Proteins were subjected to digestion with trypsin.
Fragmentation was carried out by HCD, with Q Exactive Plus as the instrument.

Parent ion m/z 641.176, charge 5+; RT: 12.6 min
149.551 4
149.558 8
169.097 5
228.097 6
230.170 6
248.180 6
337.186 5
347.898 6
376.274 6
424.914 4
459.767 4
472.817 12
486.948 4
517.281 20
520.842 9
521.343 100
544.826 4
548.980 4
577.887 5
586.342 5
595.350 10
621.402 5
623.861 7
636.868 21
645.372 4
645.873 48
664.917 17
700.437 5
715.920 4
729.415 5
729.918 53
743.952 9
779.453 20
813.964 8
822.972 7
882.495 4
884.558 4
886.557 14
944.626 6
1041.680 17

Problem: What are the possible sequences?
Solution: {"[+229.1629]-K[+229.1629]QSQASTTPAVSASASSIPPNK[+229.1629]K[+229.1629]": "99%"}

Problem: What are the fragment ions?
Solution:
376.274 y1 +K[+229.1629]
944.626 y4 +PNK[+229.1629]
472.817 y4 2+
1041.680 y5 +P
521.343 y5 2+
347.898 y5 3+
577.887 y6 2+ +I
621.402 y7 2+ +S
664.917 y8 2+ +S
700.437 y9 2+ +A
743.952 y10 2+ +S
544.826 b6 2+
595.350 b7 2+ +T
645.873 b8 2+ +T
729.918 b10 2+ +PA
779.453 b11 2+ +V
822.972 b12 2+ +S
586.342 b7-H2O 2+
636.868 b8-H2O 2+
813.964 b12-H2O 2+
169.097 int. PA
230.170 intact tag

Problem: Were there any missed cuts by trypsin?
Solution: Missed cleavage count: 2; located after K1 and K22.

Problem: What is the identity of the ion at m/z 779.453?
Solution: m/z 779.453, ion b11 2+, the first 11 residues (KQSQASTTPAV), charge 2+.